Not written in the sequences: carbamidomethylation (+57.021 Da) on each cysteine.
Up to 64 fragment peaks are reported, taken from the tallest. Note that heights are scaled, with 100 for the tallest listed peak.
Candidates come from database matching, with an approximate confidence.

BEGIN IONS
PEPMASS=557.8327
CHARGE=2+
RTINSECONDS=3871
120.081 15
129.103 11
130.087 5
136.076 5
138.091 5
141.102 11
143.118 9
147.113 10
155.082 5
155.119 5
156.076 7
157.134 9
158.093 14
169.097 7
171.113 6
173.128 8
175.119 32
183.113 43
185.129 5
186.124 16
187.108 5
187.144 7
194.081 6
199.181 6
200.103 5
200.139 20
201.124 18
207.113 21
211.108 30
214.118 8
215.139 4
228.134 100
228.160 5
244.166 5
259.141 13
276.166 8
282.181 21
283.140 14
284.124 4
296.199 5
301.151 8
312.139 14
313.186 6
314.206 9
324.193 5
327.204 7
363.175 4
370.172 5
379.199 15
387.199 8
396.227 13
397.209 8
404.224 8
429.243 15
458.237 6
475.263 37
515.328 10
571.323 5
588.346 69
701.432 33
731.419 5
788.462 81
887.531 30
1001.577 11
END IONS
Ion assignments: 175.119 is y1 | 276.166 is y2 | 404.224 is y3 | 475.263 is y4 | 588.346 is y5 | 701.432 is y6 | 788.462 is y7 | 887.531 is y8 | 1001.577 is y9 | 228.134 is b2 | 327.204 is b3 | 158.093 is y1-NH3 | 259.141 is y2-NH3 | 387.199 is y3-NH3 | 458.237 is y4-NH3 | 571.323 is y5-NH3 | 211.108 is b2-NH3 | 396.227 is b4-H2O | 397.209 is b4-NH3 | 200.139 is a2 | 157.134 is internal IA-CO | 169.097 is internal VS-H2O | 173.128 is internal SI-CO | 183.113 is internal SI-H2O | 185.129 is internal IA | 186.124 is internal NV-CO | 187.108 is internal VS | 200.103 is internal AQ | 201.124 is internal SI | 214.118 is internal NV | 283.140 is internal NVS-H2O | 296.199 is internal SII-H2O | 301.151 is internal NVS | 313.186 is internal IAQ | 314.206 is internal SII
Best match: LNVSIIAQTR [0.99]
Modifications: none; Calculated monoisotopic mass: 1113.6506 Da; Precursor error: +0.2 ppm; Intensity explained: 74%; Bonds covered: 9 of 9; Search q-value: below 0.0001; Protein: Efflux pump membrane transporter (acrB, B4EU69); Species: Proteus mirabilis; Measured neutral mass: 1113.651 Da; Residues whose order the peaks leave open: none

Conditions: Species in the dataset: Candida albicans and Proteus mirabilis HI4320. Experimental condition: strain: HI4320; medium: KBM cell culture medium; treatment: none (unconditioned medium); time: 5 h. The digestion used trypsin. Acquired on Q Exactive HF.